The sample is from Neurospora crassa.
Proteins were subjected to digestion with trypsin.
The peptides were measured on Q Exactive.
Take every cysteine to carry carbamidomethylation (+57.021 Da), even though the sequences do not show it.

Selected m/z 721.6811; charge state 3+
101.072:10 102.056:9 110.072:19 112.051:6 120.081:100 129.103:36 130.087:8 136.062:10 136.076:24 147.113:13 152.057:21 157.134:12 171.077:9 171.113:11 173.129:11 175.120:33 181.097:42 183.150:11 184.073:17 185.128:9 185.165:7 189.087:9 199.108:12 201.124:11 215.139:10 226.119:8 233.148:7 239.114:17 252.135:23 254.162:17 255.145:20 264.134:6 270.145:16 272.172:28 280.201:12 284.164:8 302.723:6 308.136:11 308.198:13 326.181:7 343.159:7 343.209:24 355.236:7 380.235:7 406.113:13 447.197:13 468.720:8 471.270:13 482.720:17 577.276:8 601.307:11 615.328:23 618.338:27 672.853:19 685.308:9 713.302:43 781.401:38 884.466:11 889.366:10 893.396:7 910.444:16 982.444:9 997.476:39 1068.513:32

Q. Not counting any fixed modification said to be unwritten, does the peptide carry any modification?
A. Yes, this peptide has phosphorylation on S3.

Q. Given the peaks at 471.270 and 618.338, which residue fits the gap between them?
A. The difference is 147.068, which corresponds to phenylalanine (F), residue mass 147.068.

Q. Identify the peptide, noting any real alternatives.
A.
1. THS[Phospho]PPIPTAIASEYFQAPR, near certain

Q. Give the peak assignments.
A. [(101.07, "imm Q"), (102.06, "imm E"), (110.07, "imm H"), (120.08, "imm F"), (136.08, "imm Y"), (157.13, "internal AI-CO"), (171.11, "internal PT-CO"), (175.12, "y1"), (181.10, "internal PT-H2O"), (185.13, "internal AI"), (199.11, "internal PT"), (239.11, "b2"), (252.14, "internal PTA-H2O"), (254.16, "y2-H2O"), (255.15, "y2-NH3"), (270.15, "internal PTA"), (272.17, "y2"), (308.14, "b3-H3PO4"), (308.20, "internal PPI"), (326.18, "y3-NH3"), (343.21, "y3"), (406.11, "b3"), (447.20, "b8-H2O++"), (471.27, "y4"), (482.72, "b9-H2O++"), (601.31, "y5-NH3"), (615.33, "b6-H3PO4"), (618.34, "y5"), (685.31, "a6"), (713.30, "b6"), (781.40, "y6"), (884.47, "b9-H3PO4"), (893.40, "b8-H2O"), (910.44, "y7"), (982.44, "b9"), (997.48, "y8"), (1068.51, "y9")]

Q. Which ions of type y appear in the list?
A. y1, y2, y3, y4, y5, y6, y7, y8 and y9.